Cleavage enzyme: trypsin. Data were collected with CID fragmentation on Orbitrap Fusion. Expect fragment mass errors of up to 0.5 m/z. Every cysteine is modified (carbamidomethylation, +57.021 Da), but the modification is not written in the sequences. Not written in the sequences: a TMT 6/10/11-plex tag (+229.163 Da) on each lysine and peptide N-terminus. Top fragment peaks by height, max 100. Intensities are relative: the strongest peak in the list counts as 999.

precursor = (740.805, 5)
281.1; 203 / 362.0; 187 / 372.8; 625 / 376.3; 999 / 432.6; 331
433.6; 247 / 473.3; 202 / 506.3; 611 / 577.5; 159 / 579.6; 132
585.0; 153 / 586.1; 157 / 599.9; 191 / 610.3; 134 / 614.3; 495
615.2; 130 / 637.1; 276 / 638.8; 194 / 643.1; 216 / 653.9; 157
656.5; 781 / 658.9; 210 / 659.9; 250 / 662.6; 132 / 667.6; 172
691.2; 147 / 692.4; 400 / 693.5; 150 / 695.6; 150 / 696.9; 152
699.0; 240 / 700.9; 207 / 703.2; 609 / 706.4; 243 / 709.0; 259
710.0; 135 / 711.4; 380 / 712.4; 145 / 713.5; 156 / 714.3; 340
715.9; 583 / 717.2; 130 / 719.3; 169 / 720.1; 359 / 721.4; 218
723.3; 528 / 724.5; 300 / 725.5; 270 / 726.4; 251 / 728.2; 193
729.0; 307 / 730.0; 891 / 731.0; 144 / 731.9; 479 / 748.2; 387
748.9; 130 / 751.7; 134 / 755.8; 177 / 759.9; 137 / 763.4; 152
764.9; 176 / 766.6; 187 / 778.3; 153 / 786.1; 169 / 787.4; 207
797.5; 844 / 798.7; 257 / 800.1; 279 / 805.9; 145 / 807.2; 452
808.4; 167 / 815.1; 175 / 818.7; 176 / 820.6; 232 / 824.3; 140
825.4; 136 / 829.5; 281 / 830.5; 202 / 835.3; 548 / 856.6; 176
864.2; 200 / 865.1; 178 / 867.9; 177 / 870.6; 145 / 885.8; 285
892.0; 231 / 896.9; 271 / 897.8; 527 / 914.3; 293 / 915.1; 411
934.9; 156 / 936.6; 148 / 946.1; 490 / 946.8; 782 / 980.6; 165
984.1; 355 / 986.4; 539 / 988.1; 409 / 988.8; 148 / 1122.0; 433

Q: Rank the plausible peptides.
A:
- EAALHIFWNFPGIFGNQQQHYLDVIKR [0.99]

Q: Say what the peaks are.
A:
- 372.8: y4++
- 376.3: b5++
- 473.3: a3+
- 506.3: b7++
- 614.3: b4+
- 615.2: b4+ M+1
- 656.5: b9++
- 715.9: y16+++
- 730.0: b10++
- 748.2: y17+++
- 797.5: y18+++
- 807.2: b12++
- 835.3: y19+++
- 984.1: y22+++
- 986.4: b23+++
- 988.1: y14++
- 1122.0: y17++

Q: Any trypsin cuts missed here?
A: 1; cleavage was missed after K26.

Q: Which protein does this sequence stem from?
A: Importin-5 (IPO5, O00410), residues 149 to 175.

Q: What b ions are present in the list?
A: b4, b5, b7, b9, b10, b12 and b23.

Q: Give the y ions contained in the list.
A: y4, y14, y16, y17, y18, y19 and y22.